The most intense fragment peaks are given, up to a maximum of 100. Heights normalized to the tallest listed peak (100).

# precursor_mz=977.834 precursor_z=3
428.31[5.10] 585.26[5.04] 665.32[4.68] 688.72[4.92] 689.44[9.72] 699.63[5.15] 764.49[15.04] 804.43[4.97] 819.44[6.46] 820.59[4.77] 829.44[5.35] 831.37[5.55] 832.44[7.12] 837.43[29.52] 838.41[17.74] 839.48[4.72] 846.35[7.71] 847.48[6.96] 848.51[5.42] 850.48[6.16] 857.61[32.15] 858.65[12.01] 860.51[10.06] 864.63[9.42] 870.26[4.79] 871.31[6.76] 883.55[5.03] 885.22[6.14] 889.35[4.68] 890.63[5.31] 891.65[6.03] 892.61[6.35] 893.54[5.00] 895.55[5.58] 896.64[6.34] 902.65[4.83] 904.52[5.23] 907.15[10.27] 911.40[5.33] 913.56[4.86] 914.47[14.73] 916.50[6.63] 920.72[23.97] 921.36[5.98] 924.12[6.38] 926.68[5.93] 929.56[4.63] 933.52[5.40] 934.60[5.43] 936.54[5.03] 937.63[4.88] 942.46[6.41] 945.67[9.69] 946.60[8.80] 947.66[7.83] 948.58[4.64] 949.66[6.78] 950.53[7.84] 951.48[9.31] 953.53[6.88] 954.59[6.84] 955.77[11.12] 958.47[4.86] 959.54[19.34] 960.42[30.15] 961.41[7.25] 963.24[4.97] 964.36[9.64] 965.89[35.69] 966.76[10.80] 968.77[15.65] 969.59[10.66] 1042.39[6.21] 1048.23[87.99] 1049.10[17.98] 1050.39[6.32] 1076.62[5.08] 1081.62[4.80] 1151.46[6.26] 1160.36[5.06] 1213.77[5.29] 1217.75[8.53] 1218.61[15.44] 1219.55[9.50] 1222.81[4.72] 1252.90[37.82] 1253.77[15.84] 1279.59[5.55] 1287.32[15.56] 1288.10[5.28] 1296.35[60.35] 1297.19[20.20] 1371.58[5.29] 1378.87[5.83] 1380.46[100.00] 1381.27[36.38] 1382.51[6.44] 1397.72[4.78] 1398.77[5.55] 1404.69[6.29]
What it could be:
1. TALSNSPHSRYLAEWPQGVPQLASPAPG: high
Formula: C131H199N37O40
Theoretical neutral mass: 2930.4675 Da
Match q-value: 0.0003
Observed mass: 2930.480 Da
Order taken from the database: T1-S9, R10-A13, P16-G18, P20-A23, P25-G28
Fragment assignments: 428.31 [y5], 764.49 [b14(2+)], 819.44 [y9-H2O], 837.43 [y9], 838.41 [y9 13C], 857.61 [b15(2+)], 864.63 [b24(3+)], 895.55 [b9], 920.72 [y26(3+) or b26(3+)], 936.54 [y10], 1048.23 [b19(2+)], 1218.61 [y13], 1219.55 [y13 13C], 1252.90 [b23(2+)], 1287.32 [b24-H2O(2+)], 1296.35 [b24(2+)], 1380.46 [y26(2+) or b26(2+)], 1398.77 [b13], 1404.69 [y14]

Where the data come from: The sample: run type: standard; material: synthetic tryptic peptide pool. Acquired on Orbitrap Fusion ETD with CID. Fragment masses are of low resolution, good to about 0.5 m/z. The sample consists of synthetic peptides.